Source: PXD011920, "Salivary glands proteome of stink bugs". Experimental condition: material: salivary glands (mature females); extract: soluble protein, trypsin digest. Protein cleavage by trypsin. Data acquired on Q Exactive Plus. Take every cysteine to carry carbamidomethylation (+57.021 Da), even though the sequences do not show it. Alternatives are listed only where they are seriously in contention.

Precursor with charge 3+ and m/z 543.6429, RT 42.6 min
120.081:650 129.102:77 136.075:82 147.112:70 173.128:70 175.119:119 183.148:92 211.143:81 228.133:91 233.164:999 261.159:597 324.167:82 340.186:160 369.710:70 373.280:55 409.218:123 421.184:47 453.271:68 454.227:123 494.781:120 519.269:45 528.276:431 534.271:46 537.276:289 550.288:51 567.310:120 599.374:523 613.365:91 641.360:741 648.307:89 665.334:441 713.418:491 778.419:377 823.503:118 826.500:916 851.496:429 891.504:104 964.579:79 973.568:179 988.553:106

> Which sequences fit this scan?
RLEEIPLLQQSFR
Probability correct: 0.99

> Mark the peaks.
mz,ion
175.119,y1
409.218,y3
537.276,y4
665.334,y5
778.419,y6
891.504,y7
988.553,y8
494.781,y8^2
528.276,b4
641.360,b5
369.710,b6^2
851.496,b7
964.579,b8
519.269,y4-H2O
648.307,y5-NH3
324.167,y5-H2O^2
613.365,a5
823.503,a7
183.148,IP-CO internal
211.143,IP internal
340.186,EIP internal
453.271,EIPL internal
120.081,imm F

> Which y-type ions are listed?
y1, y3, y4, y5, y6, y7 and y8.

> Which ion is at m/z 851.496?
That peak, m/z 851.496, is b7: the first 7 residues (RLEEIPL), charge 1+.

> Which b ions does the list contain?
b4, b5, b6, b7 and b8.

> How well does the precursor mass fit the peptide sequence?
m/z calculated: 543.6421. Resulting error: +1.4 ppm.